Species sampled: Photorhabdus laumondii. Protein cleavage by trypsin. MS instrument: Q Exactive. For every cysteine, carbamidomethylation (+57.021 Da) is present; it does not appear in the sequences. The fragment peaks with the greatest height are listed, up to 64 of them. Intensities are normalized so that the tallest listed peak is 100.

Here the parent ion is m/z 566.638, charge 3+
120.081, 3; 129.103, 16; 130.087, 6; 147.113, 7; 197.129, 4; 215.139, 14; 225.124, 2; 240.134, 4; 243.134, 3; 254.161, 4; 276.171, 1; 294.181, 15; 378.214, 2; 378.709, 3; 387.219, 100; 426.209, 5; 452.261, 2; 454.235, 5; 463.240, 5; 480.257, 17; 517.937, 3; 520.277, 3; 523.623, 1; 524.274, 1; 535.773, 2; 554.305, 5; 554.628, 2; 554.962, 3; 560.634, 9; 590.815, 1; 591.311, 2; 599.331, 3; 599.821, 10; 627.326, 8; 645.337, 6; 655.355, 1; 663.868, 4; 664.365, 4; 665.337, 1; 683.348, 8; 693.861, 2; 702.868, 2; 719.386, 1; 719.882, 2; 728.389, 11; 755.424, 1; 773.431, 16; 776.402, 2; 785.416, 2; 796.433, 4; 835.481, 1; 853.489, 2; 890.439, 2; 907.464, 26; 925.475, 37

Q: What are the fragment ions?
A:
m/z 147.113: y1 +K
m/z 294.181: y2 +F
m/z 520.277: y4 +PE
m/z 773.431: y6 +PR
m/z 387.219: y6²⁺
m/z 599.821: y10²⁺
m/z 663.868: y11²⁺ +K
m/z 728.389: y12²⁺ +E
m/z 523.623: y13³⁺ +L
m/z 243.134: b2 +EL
m/z 925.475: b8
m/z 463.240: b8²⁺
m/z 702.868: b12²⁺
m/z 776.402: b13²⁺ +F
m/z 129.103: y1-H2O
m/z 130.087: y1-NH3
m/z 276.171: y2-H2O
m/z 755.424: y6-H2O
m/z 378.214: y6-H2O²⁺
m/z 378.709: y6-NH3²⁺
m/z 590.815: y10-H2O²⁺
m/z 591.311: y10-NH3²⁺
m/z 655.355: y11-NH3²⁺
m/z 719.386: y12-H2O²⁺
m/z 719.882: y12-NH3²⁺
m/z 225.124: b2-H2O
m/z 907.464: b8-H2O
m/z 454.235: b8-H2O²⁺
m/z 693.861: b12-H2O²⁺
m/z 215.139: a2
m/z 560.634: p-H2O³⁺
m/z 254.161: internal PR
m/z 426.209: internal PGRD
m/z 480.257: internal PRPE
m/z 627.326: internal PRPEF
m/z 120.081: immonium F
m/z 664.365: y11²⁺ M+1

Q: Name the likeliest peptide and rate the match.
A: ELEKPGRDPRPEFK, probability 95%